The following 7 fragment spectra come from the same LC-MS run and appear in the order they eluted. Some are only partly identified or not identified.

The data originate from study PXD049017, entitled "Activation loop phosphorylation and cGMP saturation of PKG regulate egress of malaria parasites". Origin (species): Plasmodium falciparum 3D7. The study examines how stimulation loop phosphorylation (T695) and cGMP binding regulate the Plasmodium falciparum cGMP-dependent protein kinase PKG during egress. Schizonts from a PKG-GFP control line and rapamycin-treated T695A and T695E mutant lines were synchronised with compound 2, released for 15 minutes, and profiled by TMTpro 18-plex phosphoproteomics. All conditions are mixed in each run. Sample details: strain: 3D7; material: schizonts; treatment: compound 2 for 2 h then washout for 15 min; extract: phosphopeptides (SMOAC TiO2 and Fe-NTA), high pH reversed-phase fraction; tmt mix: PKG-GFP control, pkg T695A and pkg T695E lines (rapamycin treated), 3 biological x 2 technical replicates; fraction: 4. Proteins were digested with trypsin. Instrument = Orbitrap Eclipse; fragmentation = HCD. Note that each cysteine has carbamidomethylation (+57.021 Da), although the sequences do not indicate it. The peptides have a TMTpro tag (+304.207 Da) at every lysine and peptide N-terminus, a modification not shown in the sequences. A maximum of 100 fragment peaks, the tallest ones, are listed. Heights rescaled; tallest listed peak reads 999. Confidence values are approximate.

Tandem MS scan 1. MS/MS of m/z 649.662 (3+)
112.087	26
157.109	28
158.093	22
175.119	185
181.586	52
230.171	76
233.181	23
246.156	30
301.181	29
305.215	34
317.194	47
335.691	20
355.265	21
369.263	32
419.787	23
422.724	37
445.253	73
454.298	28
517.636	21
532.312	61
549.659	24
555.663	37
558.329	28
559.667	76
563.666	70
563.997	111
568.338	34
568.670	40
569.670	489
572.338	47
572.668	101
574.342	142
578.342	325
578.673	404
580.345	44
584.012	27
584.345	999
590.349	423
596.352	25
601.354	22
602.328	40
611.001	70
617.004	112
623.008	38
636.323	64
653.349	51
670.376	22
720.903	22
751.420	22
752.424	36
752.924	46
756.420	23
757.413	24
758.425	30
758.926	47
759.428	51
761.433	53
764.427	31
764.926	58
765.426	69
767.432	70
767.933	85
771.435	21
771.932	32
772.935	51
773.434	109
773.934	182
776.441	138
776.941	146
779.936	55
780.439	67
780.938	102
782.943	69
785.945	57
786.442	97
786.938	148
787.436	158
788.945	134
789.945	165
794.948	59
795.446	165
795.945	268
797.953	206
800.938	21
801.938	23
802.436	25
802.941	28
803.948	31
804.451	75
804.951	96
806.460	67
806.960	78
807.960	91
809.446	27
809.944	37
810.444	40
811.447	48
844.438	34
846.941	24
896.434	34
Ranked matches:
1) KTS[Phospho]SSS[Phospho]RQAAR, medium
2) KT[Phospho]SSSS[Phospho]RQAAR, very low
Localization is not certain.
Assignments under the best match: {"y1+ +R": 175.119, "y2+ +A": 246.156, "y3+ +A": 317.194, "y4+ +Q": 445.253, "y5+ +R": 601.354, "y5++": 301.181, "b1++ +K": 369.263, "b2++ +T": 419.787, "y1-H2O+": 157.109, "y1-NH3+": 158.093, "y6-H3PO4+": 670.376, "y6-H3PO4++": 335.691, "y7-H3PO4+": 757.413, "y8-H3PO4+": 844.438, "y8-H3PO4++": 422.724, "b3-H3PO4++": 454.298, "precursor-H3PO4+++": 617.004, "immonium R-NH3": 112.087, "cleaved tag": 305.215}

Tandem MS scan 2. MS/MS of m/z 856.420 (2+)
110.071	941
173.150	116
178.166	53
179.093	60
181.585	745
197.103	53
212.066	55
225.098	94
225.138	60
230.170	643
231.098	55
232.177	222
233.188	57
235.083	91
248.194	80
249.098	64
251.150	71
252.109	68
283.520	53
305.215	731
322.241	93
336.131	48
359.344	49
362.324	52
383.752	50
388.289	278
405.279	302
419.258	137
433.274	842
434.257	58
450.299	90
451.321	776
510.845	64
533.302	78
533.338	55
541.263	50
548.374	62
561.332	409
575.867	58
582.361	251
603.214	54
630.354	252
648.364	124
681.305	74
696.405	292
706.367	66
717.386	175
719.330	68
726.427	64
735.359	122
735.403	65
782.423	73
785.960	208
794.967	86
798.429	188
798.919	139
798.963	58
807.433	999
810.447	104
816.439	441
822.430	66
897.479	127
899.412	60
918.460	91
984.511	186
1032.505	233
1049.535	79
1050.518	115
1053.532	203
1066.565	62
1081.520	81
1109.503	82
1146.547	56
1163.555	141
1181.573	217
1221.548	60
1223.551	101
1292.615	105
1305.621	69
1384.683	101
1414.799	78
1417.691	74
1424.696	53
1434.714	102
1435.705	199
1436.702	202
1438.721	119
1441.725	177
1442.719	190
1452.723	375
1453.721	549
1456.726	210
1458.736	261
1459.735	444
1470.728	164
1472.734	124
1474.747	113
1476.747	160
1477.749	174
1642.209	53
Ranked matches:
1) QQSS[Phospho]SNNMK, low
2) QQS[Phospho]SSNNMK, very low
3) QQSSS[Phospho]NNMK, very low
Localization is not certain.
Assignments under the best match: {"y1+ +K": 451.321, "y2+ +M": 582.361, "y3+ +N": 696.405, "y4+ +N": 810.447, "y5+ +S": 897.479, "b1+ +Q": 433.274, "b2+ +Q": 561.332, "b3+ +S": 648.364, "y7-H3PO4+": 1053.532, "b3-H2O+": 630.354, "b4-H3PO4+": 717.386, "b6-H3PO4+": 918.460, "b7-H3PO4+": 1032.505, "b8-H3PO4+": 1163.555, "a1+": 405.279, "a2+": 533.338, "precursor-H3PO4++": 807.433, "cleaved tag": 305.215}

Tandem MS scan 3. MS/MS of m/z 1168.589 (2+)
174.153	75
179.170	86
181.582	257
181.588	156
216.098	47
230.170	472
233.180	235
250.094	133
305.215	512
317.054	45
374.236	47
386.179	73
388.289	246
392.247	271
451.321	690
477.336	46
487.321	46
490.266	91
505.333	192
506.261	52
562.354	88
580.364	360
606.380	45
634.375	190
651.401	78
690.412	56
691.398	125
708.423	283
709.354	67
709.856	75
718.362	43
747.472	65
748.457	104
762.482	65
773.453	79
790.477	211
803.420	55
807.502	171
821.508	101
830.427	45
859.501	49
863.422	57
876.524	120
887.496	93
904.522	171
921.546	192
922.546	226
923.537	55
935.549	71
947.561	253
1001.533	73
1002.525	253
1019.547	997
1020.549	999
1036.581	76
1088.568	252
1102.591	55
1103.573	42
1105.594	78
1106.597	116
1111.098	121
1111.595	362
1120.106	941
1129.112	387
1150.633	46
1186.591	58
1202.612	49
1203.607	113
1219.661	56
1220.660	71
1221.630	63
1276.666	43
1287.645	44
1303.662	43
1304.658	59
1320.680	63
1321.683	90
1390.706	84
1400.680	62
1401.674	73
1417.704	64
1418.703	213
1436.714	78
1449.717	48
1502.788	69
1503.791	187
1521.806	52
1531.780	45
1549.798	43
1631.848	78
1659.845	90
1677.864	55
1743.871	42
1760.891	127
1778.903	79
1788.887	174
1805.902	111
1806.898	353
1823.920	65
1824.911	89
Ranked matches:
1) SLERNDS[Phospho]NTNIQEK, fairly high
2) SLERNDSNT[Phospho]NIQEK, very low
Localization is not certain.
Calculated mass: 2335.1666 Da; Matched intensity: 46%
Assignments under the best match: {"y1+ +K": 451.321, "y2+ +E": 580.364, "y3+ +Q": 708.423, "y4+ +I": 821.508, "y5+ +N": 935.549, "y7+ +NT": 1150.633, "b1+ +S": 392.247, "b2+ +L": 505.333, "b3+ +E": 634.375, "b4+ +R": 790.477, "b5+ +N": 904.522, "b6+ +D": 1019.547, "y2-H2O+": 562.354, "y3-H2O+": 690.412, "y3-NH3+": 691.398, "y8-H3PO4+": 1219.661, "b2-H2O+": 487.321, "b4-NH3+": 773.453, "b5-NH3+": 887.496, "b6-H2O+": 1001.533, "b6-NH3+": 1002.525, "b7-H3PO4+": 1088.568, "b8-H3PO4+": 1202.612, "b9-H3PO4+": 1303.662, "b10-H3PO4+": 1417.704, "b10-H3PO4++": 709.354, "a2+": 477.336, "a3+": 606.380, "a4+": 762.482, "a5+": 876.524, "RND internal": 386.179, "cleaved tag": 305.215, "b10-H3PO4++ isotope": 709.856, "b6+ isotope": 1020.549, "y8-H3PO4+ isotope": 1220.660, "b9-H3PO4+ isotope": 1304.658}

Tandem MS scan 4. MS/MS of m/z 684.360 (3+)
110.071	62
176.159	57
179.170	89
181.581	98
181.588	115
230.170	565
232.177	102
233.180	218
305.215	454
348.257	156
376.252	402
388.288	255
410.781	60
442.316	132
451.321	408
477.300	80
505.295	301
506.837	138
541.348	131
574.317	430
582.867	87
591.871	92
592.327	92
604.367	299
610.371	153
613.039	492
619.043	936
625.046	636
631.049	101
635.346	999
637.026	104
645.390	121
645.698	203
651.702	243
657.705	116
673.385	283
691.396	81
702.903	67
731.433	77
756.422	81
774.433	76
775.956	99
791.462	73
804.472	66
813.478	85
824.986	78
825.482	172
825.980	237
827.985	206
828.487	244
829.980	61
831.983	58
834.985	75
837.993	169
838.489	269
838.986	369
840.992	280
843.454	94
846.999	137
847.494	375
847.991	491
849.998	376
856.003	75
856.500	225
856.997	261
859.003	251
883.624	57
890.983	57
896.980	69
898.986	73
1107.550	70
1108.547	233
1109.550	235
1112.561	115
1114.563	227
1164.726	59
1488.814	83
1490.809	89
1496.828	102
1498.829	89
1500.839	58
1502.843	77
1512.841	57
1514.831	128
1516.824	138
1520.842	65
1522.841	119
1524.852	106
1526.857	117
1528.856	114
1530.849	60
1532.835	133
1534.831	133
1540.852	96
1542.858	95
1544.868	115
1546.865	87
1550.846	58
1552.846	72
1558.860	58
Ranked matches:
1) AESVT[Phospho]S[Phospho]EKK, low
2) AES[Phospho]VTS[Phospho]EKK, low
Localization is not certain.
Assignments under the best match: {"y1+ +K": 451.321, "y2+ +K": 883.624, "y2++": 442.316, "y3++ +E": 506.837, "b1+ +A": 376.252, "b2+ +E": 505.295, "b3+ +S": 592.327, "b4+ +V": 691.396, "y4-H3PO4++": 541.348, "b3-H2O+": 574.317, "b4-H2O+": 673.385, "b5-H3PO4+": 774.433, "a1+": 348.257, "a2+": 477.300, "precursor-H3PO4+++": 651.702, "cleaved tag": 305.215}

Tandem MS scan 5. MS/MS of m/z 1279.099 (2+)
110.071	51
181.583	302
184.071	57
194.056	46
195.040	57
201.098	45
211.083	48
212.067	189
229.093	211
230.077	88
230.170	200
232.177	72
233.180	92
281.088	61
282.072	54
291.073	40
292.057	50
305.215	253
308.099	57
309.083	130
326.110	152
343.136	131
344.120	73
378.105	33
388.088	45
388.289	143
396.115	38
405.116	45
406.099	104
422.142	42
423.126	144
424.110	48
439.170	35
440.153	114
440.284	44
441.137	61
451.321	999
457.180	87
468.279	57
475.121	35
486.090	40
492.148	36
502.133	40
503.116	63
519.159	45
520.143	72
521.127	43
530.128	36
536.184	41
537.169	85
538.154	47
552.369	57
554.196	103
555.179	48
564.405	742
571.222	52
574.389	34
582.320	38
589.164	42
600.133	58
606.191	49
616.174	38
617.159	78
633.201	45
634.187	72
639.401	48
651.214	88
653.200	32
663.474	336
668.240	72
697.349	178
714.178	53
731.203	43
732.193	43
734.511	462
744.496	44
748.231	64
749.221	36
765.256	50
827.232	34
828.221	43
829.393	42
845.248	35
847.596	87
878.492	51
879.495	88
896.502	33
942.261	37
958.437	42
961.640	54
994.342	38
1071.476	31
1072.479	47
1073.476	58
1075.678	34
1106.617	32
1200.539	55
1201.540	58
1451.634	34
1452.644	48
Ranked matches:
1) YNDMENQHNLS[Phospho]STSTK, low
2) YNDMENQHNLSS[Phospho]TSTK, very low
3) YNDMENQHNLSST[Phospho]STK, very low
Localization is not certain.
Assignments under the best match: {"y1+ +K": 451.321, "y2+ +T": 552.369, "y3+ +S": 639.401, "b1+ +Y": 468.279, "b2+ +N": 582.320, "b3+ +D": 697.349, "b6+ +MEN": 1071.476, "y6-H3PO4+": 896.502, "a1+": 440.284, "immonium H": 110.071, "cleaved tag": 305.215}

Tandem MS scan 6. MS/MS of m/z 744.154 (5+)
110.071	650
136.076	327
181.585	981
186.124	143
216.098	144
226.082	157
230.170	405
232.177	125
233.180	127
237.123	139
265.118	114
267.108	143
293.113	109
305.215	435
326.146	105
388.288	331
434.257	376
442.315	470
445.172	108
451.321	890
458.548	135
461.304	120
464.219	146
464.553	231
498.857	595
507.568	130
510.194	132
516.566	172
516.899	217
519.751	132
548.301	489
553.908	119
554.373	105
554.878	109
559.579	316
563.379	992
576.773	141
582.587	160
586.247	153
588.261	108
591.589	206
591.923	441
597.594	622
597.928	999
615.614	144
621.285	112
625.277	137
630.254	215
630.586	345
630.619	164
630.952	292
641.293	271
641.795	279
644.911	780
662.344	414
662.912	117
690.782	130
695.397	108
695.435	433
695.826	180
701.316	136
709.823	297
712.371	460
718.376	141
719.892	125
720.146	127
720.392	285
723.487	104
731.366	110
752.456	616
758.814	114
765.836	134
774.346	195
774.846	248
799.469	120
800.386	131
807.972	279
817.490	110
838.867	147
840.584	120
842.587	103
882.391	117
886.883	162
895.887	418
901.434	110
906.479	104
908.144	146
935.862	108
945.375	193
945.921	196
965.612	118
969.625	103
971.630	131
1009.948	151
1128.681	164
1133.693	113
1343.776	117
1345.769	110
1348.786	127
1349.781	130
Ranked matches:
1) ENNS[Phospho]S[Phospho]THNEHEENVQNTYELKK, low
2) ENNS[Phospho]ST[Phospho]HNEHEENVQNTYELKK, very low
3) ENNSS[Phospho]T[Phospho]HNEHEENVQNTYELKK, very low
Localization is not certain.
Assignments under the best match: {"y1+ +K": 451.321, "y2++ +K": 442.315, "y3++ +L": 498.857, "y4++ +E": 563.379, "y5++ +Y": 644.911, "y6++ +T": 695.435, "y7++ +N": 752.456, "b1+ +E": 434.257, "b2+ +N": 548.301, "b3+ +N": 662.344, "b13+++": 662.912, "b20+++": 945.375, "y4-H2O++": 554.373, "y8-NH3++": 807.972, "b4-H3PO4+": 731.366, "b10-H3PO4++": 758.814, "NEHE internal": 510.194, "immonium H": 110.071, "immonium Y": 136.076, "cleaved tag": 305.215, "y4-H2O++ isotope": 554.878}

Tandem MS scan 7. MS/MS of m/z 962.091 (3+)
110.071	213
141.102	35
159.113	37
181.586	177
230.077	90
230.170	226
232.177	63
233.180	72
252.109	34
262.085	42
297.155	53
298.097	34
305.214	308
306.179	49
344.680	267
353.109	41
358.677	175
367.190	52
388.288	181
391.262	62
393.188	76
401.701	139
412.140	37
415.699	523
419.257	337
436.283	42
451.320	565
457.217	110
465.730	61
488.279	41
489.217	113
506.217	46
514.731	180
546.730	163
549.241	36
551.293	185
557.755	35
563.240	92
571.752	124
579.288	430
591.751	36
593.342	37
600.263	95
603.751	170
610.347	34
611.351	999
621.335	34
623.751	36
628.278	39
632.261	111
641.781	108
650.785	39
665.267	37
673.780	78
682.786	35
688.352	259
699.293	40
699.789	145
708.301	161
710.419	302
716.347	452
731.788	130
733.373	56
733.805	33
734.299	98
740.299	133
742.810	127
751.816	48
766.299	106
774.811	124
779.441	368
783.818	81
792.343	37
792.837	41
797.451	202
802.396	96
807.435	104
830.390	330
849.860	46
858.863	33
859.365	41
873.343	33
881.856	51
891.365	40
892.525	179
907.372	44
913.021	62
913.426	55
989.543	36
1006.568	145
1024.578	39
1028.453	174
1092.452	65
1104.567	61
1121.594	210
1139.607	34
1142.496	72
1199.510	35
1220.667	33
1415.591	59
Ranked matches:
1) NCHNM[Oxidation]DNGTDS[Phospho]VDNLSVCK, low
2) NCHNM[Oxidation]DNGTDSVDNLS[Phospho]VCK, low
Localization is not certain.
Assignments under the best match: {"y1+ +K": 451.320, "y2+ +C": 611.351, "y2++": 306.179, "y3+ +V": 710.419, "y4+ +S": 797.451, "y6+ +NL": 1024.578, "y7+ +D": 1139.607, "b1+ +N": 419.257, "b2+ +C": 579.288, "b3+ +H": 716.347, "b3++": 358.677, "b4+ +N": 830.390, "b4++": 415.699, "b5++ +M[Oxidation]": 489.217, "b6+ +D": 1092.452, "b6++": 546.730, "b7++ +N": 603.751, "b8++ +G": 632.261, "b9++ +T": 682.786, "b10++ +D": 740.299, "y2-H2O+": 593.342, "y4-H2O+": 779.441, "y5-H2O+": 892.525, "y6-H2O+": 1006.568, "y7-H2O+": 1121.594, "y8-H2O+": 1220.667, "b5-CH4SO+": 913.426, "b6-CH4SO+": 1028.453, "b7-CH4SO+": 1142.496, "b8-NH3++": 623.751, "b9-H2O++": 673.780, "b10-CH4SO+": 1415.591, "b10-NH3++": 731.788, "b11-H3PO4++": 774.811, "b13-H3PO4++": 881.856, "a1+": 391.262, "a2+": 551.293, "a3+": 688.352, "a4+": 802.396, "DN internal": 230.077, "HN internal": 252.109, "NM[Oxidation] internal": 262.085, "CH internal": 298.097, "CHN internal": 412.140, "immonium H": 110.071, "cleaved tag": 305.214}